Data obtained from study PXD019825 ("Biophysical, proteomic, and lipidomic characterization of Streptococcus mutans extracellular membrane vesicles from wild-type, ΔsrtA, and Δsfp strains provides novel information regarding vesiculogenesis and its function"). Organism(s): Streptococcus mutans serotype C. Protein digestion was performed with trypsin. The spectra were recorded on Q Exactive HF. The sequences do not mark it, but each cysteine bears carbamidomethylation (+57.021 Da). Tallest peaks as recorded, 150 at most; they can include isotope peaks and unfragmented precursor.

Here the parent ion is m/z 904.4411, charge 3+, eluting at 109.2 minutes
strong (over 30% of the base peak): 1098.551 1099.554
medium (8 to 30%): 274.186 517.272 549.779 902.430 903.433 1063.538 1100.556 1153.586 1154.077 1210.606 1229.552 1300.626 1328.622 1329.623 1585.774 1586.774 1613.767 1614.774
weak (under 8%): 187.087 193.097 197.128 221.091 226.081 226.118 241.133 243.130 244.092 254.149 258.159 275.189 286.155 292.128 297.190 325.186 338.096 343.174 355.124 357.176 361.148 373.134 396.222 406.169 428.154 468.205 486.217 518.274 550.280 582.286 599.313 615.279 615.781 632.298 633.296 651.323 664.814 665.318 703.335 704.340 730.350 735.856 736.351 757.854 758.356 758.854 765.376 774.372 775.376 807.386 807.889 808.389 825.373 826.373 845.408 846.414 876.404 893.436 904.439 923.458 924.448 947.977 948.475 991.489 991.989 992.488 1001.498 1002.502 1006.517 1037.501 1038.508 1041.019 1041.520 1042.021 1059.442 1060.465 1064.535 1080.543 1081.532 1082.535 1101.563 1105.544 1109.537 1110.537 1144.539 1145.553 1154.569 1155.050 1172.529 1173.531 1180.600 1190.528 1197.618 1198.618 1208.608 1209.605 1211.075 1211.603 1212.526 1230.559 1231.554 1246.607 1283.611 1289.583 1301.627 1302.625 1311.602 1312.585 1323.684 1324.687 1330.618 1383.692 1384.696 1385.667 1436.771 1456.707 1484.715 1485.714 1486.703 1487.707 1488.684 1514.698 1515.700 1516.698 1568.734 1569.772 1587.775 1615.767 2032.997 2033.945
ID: not identified
Observed mass: 2710.301 Da